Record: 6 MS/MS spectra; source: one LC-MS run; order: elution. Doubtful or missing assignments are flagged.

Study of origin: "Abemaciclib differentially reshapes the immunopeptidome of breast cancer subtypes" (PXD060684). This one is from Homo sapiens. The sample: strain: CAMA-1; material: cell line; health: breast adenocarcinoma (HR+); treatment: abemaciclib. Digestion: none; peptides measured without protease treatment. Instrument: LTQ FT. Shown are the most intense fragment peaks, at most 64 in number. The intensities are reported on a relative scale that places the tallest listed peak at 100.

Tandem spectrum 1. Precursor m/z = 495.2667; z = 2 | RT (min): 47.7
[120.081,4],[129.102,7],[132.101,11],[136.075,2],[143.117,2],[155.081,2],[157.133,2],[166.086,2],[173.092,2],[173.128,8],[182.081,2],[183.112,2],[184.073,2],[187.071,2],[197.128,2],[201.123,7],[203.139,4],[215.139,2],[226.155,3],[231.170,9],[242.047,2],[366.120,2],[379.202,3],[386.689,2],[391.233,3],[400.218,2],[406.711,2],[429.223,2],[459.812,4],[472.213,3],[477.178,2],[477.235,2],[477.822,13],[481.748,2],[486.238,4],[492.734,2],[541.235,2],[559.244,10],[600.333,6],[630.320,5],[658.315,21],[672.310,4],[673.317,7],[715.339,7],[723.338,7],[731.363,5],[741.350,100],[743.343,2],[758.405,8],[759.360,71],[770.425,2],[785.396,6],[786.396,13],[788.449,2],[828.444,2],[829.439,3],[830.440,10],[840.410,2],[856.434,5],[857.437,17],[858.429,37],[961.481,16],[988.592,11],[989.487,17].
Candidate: REGESVTVL, 90%
Precursor error: -0.1 ppm | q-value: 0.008 | Organism: Homo sapiens | Neutral mass: 988.519 Da
Peak identities: y1 132.101, y2 231.170, b4 472.213, b5 559.244, b6 658.315, b7 759.360, b8 858.429, b5-H2O 541.235, b7-H2O 741.350, a6 630.320, a7 731.363, int VT-CO 173.128, int VT-H2O 183.112, int EG 187.071, int VT 201.123

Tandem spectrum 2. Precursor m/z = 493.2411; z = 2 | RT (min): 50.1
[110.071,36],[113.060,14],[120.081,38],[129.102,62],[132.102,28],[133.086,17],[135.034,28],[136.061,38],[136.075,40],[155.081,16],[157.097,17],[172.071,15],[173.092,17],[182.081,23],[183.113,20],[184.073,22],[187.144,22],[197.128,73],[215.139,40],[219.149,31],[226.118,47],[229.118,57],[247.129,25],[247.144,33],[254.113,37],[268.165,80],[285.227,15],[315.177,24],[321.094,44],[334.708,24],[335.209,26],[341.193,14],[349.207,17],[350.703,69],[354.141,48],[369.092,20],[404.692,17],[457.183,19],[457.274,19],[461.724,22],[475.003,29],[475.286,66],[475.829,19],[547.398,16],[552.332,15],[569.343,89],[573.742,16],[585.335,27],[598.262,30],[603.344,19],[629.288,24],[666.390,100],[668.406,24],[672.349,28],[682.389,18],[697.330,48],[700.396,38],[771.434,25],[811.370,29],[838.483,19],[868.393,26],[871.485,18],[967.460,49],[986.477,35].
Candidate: SEHPFVNGV, 80%
Neutral mass: 984.468 Da
Peak identities: b3 354.141, b5 598.262, b6 697.330, b7 811.370, b8 868.393, y2-H2O 157.097, imm. H 110.071, imm. F 120.081

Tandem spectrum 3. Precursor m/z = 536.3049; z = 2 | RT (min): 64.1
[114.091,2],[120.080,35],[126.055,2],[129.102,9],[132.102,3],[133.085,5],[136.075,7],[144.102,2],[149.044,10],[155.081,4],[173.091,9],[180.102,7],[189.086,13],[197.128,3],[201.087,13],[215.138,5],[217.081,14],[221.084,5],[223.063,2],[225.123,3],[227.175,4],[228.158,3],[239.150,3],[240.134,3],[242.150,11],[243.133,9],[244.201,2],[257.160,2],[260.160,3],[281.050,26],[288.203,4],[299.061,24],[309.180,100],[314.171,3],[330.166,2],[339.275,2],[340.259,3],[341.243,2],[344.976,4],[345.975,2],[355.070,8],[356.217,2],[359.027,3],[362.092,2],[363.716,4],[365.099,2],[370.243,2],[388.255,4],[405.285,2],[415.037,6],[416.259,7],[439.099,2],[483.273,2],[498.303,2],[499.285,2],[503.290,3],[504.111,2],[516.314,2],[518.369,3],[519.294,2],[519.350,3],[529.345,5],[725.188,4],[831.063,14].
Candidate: AELELQKQL, 90%
Precursor error: -1.8 ppm | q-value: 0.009 | Organism: Homo sapiens | Neutral mass: 1070.595 Da
Peak identities: y1 132.102, y2 260.160, y3 388.255, y4 516.314, b2 201.087, b3 314.171, y1-H2O 114.091, y2-H2O 242.150, y2-NH3 243.133, y3-H2O 370.243, y4-H2O 498.303, y4-NH3 499.285, a2 173.091

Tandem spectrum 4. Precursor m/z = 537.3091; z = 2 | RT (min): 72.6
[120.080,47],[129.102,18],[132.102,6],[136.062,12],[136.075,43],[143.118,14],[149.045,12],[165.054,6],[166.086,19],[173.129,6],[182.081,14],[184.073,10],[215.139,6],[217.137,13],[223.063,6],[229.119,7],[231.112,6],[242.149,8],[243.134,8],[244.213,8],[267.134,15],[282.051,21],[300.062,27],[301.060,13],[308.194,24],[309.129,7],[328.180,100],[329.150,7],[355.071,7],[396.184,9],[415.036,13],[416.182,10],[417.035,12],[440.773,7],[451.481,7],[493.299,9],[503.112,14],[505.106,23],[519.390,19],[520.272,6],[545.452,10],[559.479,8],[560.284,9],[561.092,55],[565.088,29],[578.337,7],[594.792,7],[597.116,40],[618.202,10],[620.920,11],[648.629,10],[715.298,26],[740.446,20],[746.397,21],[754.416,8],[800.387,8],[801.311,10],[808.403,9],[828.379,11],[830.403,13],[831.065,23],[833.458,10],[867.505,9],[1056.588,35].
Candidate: not identified
Neutral mass: 1072.604 Da

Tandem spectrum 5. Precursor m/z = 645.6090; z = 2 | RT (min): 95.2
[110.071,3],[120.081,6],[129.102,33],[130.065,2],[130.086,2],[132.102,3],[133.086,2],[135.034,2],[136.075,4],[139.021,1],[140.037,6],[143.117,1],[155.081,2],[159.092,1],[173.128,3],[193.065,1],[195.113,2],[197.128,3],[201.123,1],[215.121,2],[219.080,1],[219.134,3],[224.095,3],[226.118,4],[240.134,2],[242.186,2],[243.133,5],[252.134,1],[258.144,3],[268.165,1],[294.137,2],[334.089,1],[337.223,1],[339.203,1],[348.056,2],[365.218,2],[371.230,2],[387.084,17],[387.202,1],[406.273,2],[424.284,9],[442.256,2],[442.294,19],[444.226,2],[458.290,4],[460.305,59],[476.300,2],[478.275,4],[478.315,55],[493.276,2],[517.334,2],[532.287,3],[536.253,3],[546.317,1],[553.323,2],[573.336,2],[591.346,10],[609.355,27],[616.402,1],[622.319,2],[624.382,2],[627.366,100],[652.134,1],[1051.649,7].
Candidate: no confident match
Neutral mass: 1289.203 Da

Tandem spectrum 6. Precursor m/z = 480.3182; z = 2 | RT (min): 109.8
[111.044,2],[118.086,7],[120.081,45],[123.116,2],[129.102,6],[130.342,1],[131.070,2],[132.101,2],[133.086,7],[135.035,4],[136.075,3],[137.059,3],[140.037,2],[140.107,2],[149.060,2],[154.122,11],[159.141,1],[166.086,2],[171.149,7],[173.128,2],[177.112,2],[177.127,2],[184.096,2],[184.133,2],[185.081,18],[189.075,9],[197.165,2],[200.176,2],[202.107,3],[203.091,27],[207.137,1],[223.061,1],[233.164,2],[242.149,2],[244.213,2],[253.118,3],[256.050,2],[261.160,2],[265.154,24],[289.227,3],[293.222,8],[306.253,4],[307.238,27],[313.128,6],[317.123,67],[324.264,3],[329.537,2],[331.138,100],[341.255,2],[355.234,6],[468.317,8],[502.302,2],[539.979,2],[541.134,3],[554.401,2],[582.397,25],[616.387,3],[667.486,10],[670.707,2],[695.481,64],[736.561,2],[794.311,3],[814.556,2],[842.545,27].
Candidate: KVLGALLFV, 65%
Neutral mass: 958.622 Da
Peak identities: y1 118.086, y2 265.154, b3 341.255, b6 582.397, b7 695.481, b8 842.545, a2 200.176, a6 554.401, a7 667.486, a8 814.556, int LGA 242.149, int LGAL 355.234, imm. F 120.081